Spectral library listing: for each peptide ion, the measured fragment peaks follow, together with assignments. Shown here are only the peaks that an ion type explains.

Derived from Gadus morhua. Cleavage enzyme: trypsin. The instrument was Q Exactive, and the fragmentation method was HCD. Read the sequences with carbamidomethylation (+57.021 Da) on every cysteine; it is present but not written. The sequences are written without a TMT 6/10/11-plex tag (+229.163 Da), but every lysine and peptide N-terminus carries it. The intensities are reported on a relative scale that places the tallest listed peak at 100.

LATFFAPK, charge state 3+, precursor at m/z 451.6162
120.081/100 Imm-F
230.170/54 cleaved tag
237.168/19 y2 2+
315.259/4 a1
343.253/12 b1
376.275/44 y1
386.295/3 a2
414.290/13 b2
473.328/61 y2
497.328/12 b3-H2O
515.338/38 b3
544.365/5 y3
634.411/13 a4
644.396/8 b4-H2O
662.406/31 b4
781.480/5 a5
809.474/8 b5
Certainty: near certain

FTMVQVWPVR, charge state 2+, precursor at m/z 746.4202
120.081/18 Imm-F
159.091/47 Imm-W
169.133/15 PV-CO internal
175.119/49 y1
197.128/10 PV internal
228.134/8 VQ internal
230.170/100 cleaved tag
349.243/23 a1
354.213/31 y3-NH3
371.239/21 y3
377.238/27 b1
478.285/21 b2
540.292/16 y4-NH3
557.319/11 y4
609.326/39 b3
656.387/9 y5
708.394/34 b4
784.445/13 y6
836.452/82 b5
883.512/14 y7
935.520/51 b6
1014.554/14 y8
1115.600/36 y9
1121.597/10 b7
Certainty: near certain